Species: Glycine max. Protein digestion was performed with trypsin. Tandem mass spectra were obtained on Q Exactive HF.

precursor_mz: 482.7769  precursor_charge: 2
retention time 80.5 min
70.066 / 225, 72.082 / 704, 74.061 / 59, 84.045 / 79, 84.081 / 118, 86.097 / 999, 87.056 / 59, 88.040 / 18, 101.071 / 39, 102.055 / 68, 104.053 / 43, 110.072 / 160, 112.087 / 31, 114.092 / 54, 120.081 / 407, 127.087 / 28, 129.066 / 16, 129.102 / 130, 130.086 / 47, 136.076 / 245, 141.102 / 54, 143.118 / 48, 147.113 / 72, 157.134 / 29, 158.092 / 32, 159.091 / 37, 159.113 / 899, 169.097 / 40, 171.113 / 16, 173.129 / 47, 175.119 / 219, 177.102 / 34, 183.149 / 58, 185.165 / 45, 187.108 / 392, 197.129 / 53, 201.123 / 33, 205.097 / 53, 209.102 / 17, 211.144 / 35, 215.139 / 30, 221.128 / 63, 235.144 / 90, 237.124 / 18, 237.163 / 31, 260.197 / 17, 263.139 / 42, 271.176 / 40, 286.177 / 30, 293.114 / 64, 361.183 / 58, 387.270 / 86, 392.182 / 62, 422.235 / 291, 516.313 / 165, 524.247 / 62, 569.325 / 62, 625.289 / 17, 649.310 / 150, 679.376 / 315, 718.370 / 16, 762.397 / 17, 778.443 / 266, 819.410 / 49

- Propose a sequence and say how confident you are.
  1. SVVYEVLR (confidence 0.98)

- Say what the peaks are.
  175.12	y1 +R
387.27	y3 +VL
516.31	y4 +E
679.38	y5 +Y
778.44	y6 +V
187.11	b2 +SV
286.18	b3 +V
158.09	y1-NH3
271.18	y2-NH3
169.10	b2-H2O
159.11	a2
235.14	int(VY-CO)
263.14	int(VY)
293.11	int(YE)
392.18	int(VYE)
72.08	imm. V
84.05	imm. E-H2O
86.10	imm. L/I
102.06	imm. E
112.09	imm. R-NH3
136.08	imm. Y

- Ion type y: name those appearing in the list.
  y1, y3, y4, y5 and y6.

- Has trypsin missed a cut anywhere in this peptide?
  Zero missed sites.

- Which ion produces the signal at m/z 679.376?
  The peak at m/z 679.376 comes from y5, that is, the last 5 residues (YEVLR), charge 1+.